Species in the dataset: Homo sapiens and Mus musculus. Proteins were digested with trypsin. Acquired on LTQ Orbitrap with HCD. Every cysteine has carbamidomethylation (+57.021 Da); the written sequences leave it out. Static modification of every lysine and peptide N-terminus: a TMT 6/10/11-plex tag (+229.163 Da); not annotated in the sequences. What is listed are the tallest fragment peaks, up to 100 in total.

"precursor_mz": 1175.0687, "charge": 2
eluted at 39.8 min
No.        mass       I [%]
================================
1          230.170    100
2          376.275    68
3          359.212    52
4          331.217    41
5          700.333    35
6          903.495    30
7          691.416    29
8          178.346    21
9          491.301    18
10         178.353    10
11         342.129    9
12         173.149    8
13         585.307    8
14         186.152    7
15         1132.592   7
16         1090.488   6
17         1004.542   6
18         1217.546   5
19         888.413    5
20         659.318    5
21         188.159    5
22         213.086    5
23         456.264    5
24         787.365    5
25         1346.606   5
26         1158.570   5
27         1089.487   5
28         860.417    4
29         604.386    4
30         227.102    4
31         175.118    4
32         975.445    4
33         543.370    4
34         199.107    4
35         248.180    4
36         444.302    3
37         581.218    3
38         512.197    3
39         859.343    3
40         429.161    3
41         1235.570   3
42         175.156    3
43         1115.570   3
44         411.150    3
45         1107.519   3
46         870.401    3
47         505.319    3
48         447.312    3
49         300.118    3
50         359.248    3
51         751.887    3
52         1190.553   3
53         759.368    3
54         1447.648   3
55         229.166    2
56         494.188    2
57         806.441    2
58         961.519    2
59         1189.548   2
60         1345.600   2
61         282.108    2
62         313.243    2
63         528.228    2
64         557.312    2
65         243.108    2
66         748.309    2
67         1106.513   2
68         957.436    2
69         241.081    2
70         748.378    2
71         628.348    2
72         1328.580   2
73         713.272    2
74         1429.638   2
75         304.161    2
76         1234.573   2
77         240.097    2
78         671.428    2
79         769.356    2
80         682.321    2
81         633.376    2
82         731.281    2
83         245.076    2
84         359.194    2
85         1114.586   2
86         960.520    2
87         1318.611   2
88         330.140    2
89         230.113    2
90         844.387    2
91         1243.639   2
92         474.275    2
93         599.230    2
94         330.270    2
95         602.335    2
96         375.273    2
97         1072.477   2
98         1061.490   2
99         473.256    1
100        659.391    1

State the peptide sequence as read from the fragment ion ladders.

Charge 2+ and m/z 1175.0687 put the neutral mass of the precursor at 2348.123 Da.

From the C-terminus, the y series, with water plus one proton (19.018) as its origin:
y1 376.275: +357.257 = K(+229.16)
y2 491.301: +115.026 = D
y3 604.386: +113.085 = L/I
y4 691.416: +87.030 = S
y5 806.441: +115.025 = D
y6 903.495: +97.054 = P
y7 1004.542: +101.047 = T
y8 1132.592: +128.050 = Q
Last y ion to whole peptide (MH+): 1216.54 = a gap (residues unknown)

b series, read from the N-terminus, starting from a proton (1.007):
b1 359.212: +358.205 = E with the terminal +229.16
b2 456.264: +97.052 = P
b3 585.307: +129.043 = E
b4 700.333: +115.026 = D
b5 787.365: +87.032 = S
b6 888.413: +101.048 = T
b7 975.445: +87.032 = S
b8 1089.487: +114.042 = N
b9 1217.546: +128.059 = Q
b10 1345.600: +128.054 = Q

The peptide assignment is EPEDSTSNQQTPDSIDK, for which the calculated mass is 2348.139 Da. The mass differences alone cannot distinguish L from I.

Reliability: 0.99
Annotated peaks:
mz,ion
199.107,int. TP
213.086,int. PD
227.102,int. PE
230.113,int. QT
230.170,cleaved tag
243.108,int. NQ
245.076,int. ED
282.108,int. PDS-18
300.118,int. PDS
330.140,int. SNQ
331.217,a1
342.129,int. PED
359.212,b1
359.248,y1-17
376.275,y1
429.161,int. PEDS
456.264,b2
474.275,y2-17
491.301,y2
528.228,int. PDSID
557.312,a3
585.307,b3
604.386,y3
682.321,b4-18
691.416,y4
700.333,b4
759.368,a5
769.356,b5-18
787.365,b5
806.441,y5
860.417,a6
870.401,b6-18
888.413,b6
903.495,y6
957.436,b7-18
975.445,b7
1004.542,y7
1061.490,a8
1089.487,b8
1090.488,b8 M+1
1114.586,y8-18
1115.570,y8-17
1132.592,y8
1189.548,a9
1190.553,a9 M+1
1217.546,b9
1243.639,y9-17
1328.580,b10-17
1345.600,b10